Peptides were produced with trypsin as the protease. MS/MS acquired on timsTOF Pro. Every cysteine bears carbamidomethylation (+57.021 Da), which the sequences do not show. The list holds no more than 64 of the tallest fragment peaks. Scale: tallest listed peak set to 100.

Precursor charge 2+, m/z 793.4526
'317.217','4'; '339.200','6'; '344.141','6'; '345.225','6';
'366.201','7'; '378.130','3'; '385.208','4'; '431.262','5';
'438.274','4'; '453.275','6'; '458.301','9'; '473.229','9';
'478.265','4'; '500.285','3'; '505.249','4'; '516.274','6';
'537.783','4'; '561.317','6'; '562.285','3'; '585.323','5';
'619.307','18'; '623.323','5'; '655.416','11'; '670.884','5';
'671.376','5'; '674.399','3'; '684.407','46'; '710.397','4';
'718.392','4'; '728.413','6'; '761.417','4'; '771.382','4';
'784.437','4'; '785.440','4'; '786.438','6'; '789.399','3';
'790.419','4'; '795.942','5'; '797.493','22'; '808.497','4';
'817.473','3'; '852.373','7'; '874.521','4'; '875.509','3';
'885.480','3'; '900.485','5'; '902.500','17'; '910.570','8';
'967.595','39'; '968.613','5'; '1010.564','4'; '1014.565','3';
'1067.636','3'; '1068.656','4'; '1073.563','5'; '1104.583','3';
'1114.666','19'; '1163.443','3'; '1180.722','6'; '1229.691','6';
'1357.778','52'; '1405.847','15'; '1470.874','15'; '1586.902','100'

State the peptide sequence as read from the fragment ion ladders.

The neutral mass calculated from the precursor m/z 793.4526 and charge 2+ is 1584.891 Da.

Reading from the C-terminal end, the y series starts at water plus a proton (19.018):
y? 345.225: +326.207 = an unresolved gap
y? 458.301: +113.076 = L/I
y? 684.407: +226.106 = maybe E + P; order not shown
y? 797.493: +113.086 = L/I
y? 910.570: +113.077 = L/I
y? 967.595: +57.025 = G
y? 1114.666: +147.071 = F
y? 1229.691: +115.025 = D
y? 1357.778: +128.087 = K
y? 1470.874: +113.096 = L/I
Subtracting the last y ion from MH+: 115.02 = D

b series | from N-terminus | start H+ (1.007):
b? 619.307: +618.300 = an unresolved gap
b? 789.399: +170.092 = maybe A + V, or G + L/I; order not shown
b? 902.500: +113.101 = L/I

Reading, N- to C-terminus: DLKDFGLL{226.106}L{326.207} (unresolved stretches are given as masses). Read L as L or I.

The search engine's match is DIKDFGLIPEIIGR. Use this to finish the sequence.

- PE: calculated 226.095, observed 226.106
- IGR: calculated 326.207, observed 326.207
Whole peptide: calculated 1584.888 Da, measured 1584.891.

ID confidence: almost certain
Marked peaks:
ion	m/z
b3-H2O	339.200
y3	345.225
y4	458.301
b9++	500.285
b5	619.307
y12-NH3++	670.884
y6	684.407
a7	761.417
prec-H2O++	784.437
b7	789.399
y7	797.493
b8-NH3	885.480
b8	902.500
y8	910.570
y9	967.595
y10	1114.666
y11	1229.691
y12	1357.778
y13	1470.874